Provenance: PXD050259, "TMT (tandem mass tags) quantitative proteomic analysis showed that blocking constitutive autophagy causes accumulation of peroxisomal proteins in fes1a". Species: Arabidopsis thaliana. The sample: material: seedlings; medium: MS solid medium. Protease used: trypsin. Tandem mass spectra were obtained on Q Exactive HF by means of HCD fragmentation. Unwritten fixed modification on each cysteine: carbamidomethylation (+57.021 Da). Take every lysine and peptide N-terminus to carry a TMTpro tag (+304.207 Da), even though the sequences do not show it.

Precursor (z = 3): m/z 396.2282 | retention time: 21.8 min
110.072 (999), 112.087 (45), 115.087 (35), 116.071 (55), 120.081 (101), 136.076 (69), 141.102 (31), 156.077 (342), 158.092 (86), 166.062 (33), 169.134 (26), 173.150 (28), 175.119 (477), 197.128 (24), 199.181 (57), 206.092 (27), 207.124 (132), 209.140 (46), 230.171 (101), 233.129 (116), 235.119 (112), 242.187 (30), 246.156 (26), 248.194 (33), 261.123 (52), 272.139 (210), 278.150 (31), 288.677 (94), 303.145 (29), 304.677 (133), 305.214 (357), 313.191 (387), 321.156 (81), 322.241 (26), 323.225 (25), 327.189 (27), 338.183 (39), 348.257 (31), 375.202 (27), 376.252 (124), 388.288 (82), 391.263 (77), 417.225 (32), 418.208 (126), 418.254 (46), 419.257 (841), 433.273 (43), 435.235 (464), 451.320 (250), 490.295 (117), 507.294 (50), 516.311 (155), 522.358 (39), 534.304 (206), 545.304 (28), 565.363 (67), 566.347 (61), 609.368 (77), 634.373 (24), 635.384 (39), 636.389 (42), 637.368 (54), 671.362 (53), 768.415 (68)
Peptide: NPHVPYR [0.99]
PTMs: only the fixed ones | Elemental formula: C48[13C]7H84N14[15N]2O13 | Calculated mass: 1185.6579 Da | Precursor error: +4.1 ppm | Backbone bonds with an ion: 6 of 6 | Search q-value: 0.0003 | Residues the ladder does not order: none
Marked peaks:
110.07  imm. H
419.26  b1
175.12  y1
435.24  y3
305.21  whole tag
534.30  y4
516.31  b2
207.12  int. PH-CO
418.21  y3-NH3
233.13  int. PY-CO
235.12  int. PH
158.09  y1-NH3
321.16  y2-NH3
391.26  a1
136.08  imm. Y
768.42  y6
671.36  y5
261.12  int. PY
112.09  imm. R-NH3
338.18  y2
417.23  y3-H2O
327.19  b3²⁺
169.13  int. VP-CO
197.13  int. VP